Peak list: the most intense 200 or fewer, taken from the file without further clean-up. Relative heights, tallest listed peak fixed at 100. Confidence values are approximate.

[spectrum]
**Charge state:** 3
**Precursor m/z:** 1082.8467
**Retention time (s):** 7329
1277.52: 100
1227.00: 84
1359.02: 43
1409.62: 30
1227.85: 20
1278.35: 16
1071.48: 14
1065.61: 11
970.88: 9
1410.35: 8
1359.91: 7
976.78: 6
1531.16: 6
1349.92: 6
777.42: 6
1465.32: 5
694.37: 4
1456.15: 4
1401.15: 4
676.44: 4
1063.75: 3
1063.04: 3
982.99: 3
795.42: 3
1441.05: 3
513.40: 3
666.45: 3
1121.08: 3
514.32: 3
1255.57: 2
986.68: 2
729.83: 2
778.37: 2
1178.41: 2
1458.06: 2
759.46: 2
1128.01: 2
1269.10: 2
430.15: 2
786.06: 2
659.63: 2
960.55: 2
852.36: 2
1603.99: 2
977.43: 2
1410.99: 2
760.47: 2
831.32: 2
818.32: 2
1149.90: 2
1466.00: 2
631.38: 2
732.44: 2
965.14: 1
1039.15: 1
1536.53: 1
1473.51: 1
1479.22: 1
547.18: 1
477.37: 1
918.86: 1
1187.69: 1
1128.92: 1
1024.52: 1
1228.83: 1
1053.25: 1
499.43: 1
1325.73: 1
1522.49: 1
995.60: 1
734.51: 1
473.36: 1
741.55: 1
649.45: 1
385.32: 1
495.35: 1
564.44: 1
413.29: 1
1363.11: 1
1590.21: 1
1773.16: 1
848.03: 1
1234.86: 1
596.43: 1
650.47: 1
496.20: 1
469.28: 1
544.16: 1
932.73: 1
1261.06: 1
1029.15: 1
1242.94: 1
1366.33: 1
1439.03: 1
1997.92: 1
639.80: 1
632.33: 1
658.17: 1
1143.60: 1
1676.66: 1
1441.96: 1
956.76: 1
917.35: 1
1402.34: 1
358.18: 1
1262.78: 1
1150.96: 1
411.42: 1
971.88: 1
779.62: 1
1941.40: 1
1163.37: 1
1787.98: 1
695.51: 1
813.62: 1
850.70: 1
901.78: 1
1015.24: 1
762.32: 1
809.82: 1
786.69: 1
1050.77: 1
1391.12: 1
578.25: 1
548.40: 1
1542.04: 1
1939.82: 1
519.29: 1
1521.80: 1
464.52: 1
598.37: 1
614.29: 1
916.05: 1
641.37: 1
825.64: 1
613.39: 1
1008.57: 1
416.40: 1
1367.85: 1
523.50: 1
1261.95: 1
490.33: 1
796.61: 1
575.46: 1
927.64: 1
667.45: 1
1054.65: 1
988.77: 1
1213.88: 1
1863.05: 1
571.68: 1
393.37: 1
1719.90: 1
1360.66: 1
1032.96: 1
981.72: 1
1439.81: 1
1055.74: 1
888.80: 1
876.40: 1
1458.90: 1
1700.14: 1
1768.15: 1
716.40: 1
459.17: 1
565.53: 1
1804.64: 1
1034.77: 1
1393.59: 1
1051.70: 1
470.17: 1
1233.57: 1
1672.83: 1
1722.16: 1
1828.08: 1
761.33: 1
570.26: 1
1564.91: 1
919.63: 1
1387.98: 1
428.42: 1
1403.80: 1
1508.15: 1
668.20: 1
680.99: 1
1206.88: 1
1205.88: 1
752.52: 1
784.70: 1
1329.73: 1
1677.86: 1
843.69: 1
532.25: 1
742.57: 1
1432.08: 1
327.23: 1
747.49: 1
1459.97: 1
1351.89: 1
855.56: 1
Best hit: WDQTYTPDDYVYEISQDNSLSNVPLRK, 90%
Modifications: none | Precursor error: +0.9 ppm | Share of listed intensity explained: 49% | From protein: D-alanyl-D-alanine carboxypeptidase DacA (dacA, P08750) | Location: 88-114 | Species: Bacillus subtilis | Order not shown by the fragments: D2-Q3, Y10-I14, S15-V23, P24-K27
Fragment assignments: y4 at 513.40, y13^2 at 729.83, y18^2 at 1063.04, y20^2 at 1178.41, y21^2 at 1227.00, y22^2 at 1277.52, y23^2 at 1359.02, y24^2 at 1409.62, y26^2 at 1531.16, b5 at 694.37, b5-H2O at 676.44, b5 iso1 at 695.51

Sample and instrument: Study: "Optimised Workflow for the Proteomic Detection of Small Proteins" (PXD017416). The biological material was derived from Bacillus subtilis subsp. subtilis str. 168. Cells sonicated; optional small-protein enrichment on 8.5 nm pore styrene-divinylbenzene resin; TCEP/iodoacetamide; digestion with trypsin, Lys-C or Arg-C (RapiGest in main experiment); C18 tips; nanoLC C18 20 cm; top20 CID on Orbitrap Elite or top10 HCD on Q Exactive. Sample conditions: strain: 168 trp+; material: cells; extract: trypsin digest; method: LTQ Orbitrap Elite, CID. Digestion enzyme: trypsin. Spectra were acquired by CID fragmentation. Low-resolution MS/MS; allow 0.5 m/z on fragment masses.